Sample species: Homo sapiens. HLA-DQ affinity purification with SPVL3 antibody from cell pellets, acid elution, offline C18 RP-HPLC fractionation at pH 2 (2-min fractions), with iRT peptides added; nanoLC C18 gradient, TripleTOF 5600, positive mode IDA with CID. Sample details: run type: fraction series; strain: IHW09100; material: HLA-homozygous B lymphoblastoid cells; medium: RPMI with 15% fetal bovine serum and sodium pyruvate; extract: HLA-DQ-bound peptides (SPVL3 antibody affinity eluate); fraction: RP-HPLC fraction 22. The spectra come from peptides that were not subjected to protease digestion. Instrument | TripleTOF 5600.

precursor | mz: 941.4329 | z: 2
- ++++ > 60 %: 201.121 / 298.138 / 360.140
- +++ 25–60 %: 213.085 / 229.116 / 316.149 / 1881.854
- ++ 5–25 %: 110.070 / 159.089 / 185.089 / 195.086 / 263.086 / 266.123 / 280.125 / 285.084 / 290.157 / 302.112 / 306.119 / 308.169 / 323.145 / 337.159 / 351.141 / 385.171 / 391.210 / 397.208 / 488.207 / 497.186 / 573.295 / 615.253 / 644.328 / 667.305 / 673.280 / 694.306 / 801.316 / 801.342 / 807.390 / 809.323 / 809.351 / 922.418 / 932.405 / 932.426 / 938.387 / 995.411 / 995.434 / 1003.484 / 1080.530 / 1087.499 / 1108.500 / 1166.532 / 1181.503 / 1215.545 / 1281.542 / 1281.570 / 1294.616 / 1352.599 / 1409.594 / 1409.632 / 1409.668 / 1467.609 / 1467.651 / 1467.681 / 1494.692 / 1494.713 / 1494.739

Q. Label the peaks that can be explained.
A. 110.070 = imm. H | 159.089 = imm. W | 185.089 = internal PD-CO | 195.086 = internal HG | 201.121 = a2 | 213.085 = internal PD | 229.116 = b2 | 263.086 = y2 | 266.123 = internal HQ | 298.138 = b3-H2O | 302.112 = internal WD | 308.169 = internal HGI | 316.149 = b3 | 323.145 = internal QHG | 337.159 = internal AHQ | 360.140 = y3 | 397.208 = b4-H2O | 488.207 = internal SVWD | 667.305 = y6 | 932.405 = b8-H2O | 932.426 = y8 | 1003.484 = y9 | 1087.499 = b9 | 1166.532 = y10 | 1215.545 = b10 | 1281.542 = y11 | 1352.599 = b11 | 1409.632 = b12 | 1467.609 = y12 | 1881.854 = precursor

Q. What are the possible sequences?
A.
1) DLSVWDYAHQHGIPDE - 0.99

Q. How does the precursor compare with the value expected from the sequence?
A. The error is +9.7 ppm, given a calculated m/z of 941.4237.

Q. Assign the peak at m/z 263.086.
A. At m/z 263.086 the ion is y2, which denotes the last 2 residues (DE), charge 1+.

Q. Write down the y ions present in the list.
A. y2, y3, y6, y8, y9, y10, y11 and y12.

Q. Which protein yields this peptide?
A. Cathepsin Z (CTSZ, Q9UBR2), residues 137 to 152.